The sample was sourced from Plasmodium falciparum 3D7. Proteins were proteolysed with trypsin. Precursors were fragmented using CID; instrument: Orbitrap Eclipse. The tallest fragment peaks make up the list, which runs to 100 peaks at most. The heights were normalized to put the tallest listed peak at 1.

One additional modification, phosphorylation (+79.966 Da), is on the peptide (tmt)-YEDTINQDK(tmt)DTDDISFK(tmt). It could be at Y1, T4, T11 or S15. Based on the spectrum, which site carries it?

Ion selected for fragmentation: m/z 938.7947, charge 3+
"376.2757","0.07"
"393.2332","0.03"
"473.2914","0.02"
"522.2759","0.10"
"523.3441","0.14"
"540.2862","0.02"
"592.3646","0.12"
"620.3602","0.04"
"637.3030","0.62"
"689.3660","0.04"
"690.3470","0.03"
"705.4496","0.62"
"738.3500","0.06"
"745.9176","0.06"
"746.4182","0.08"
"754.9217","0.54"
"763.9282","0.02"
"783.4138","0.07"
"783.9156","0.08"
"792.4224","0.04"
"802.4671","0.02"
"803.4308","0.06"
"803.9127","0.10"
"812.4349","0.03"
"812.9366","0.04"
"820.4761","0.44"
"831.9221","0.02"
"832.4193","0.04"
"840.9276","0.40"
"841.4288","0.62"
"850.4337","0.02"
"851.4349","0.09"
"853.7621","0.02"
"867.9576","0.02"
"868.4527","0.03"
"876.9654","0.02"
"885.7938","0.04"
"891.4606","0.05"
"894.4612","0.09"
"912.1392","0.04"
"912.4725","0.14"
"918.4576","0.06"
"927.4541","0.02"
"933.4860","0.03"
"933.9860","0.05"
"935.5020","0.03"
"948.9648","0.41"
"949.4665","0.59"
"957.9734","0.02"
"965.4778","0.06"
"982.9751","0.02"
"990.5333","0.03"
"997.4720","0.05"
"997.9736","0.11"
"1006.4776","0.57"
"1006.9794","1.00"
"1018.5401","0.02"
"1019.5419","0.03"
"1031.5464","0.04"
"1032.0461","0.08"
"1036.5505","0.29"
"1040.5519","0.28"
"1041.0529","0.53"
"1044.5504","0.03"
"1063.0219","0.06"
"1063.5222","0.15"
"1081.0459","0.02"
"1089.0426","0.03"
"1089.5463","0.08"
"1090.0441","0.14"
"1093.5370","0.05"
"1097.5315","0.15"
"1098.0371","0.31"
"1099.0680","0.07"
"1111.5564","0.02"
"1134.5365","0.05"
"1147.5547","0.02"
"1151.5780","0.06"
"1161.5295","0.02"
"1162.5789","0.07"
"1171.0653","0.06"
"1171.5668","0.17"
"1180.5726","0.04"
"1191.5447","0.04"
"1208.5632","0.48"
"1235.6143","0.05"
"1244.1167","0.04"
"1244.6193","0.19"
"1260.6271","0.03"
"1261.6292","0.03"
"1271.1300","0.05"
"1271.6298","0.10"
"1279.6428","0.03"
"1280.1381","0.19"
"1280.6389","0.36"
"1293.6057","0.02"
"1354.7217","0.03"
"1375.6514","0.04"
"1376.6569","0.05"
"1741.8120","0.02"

The ions y5 at 918.4576, b12(2+) at 948.9648 and b13(2+) at 1006.4776 fit S15 and not T11. b12(2+) at 948.9648, b13(2+) at 1006.4776 and b8 at 1208.5632 can be matched with the modification on S15, but not with it on T4. The assignment to S15 agrees with b3 at 637.3030, b13(2+) at 1006.4776 and b8 at 1208.5632, while the assignment to Y1 does not. The modification is placed on S15, which gives (tmt)-YEDTINQDK(tmt)DTDDIS(ph)FK(tmt).

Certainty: firm
Identified fragments: y1 at 376.2757; y2 at 523.3441; y3 at 690.3470; y4 at 803.4308; y5 at 918.4576; y7 at 1134.5365; y9(2+) at 803.9127; y14(2+) at 1089.5463; b1 at 393.2332; b2 at 522.2759; b3 at 637.3030; b4 at 738.3500; b5 at 851.4349; b6 at 965.4778; b7 at 1093.5370; b8 at 1208.5632; b9(2+) at 783.4138; b10(2+) at 840.9276; b12(2+) at 948.9648; b13(2+) at 1006.4776; b14(2+) at 1063.0219; y3-H3PO4 at 592.3646; y4-H3PO4 at 705.4496; y5-H3PO4 at 820.4761; y6-H3PO4 at 935.5020; y7-H3PO4 at 1036.5505; y8-H3PO4 at 1151.5780; y9-H3PO4(2+) at 754.9217; y10-H3PO4(2+) at 812.4349; y12-H3PO4(2+) at 933.4860; y14-H3PO4(2+) at 1040.5519; y16-H3PO4(2+) at 1162.5789; b8-NH3 at 1191.5447; b10-H2O(2+) at 831.9221; b10-NH3(2+) at 832.4193; b13-H2O(2+) at 997.4720; b13-NH3(2+) at 997.9736; b15-H3PO4(2+) at 1097.5315; b16-H3PO4(2+) at 1171.0653; a8 at 1180.5726; internal DK(tmt) at 473.2914; internal DK(tmt)DT at 689.3660; b9(2+) isotope at 783.9156; y10-H3PO4(2+) isotope at 812.9366; b10(2+) isotope at 841.4288; y12-H3PO4(2+) isotope at 933.9860; b12(2+) isotope at 949.4665; b13(2+) isotope at 1006.9794; y14-H3PO4(2+) isotope at 1041.0529; y14(2+) isotope at 1090.0441; b15-H3PO4(2+) isotope at 1098.0371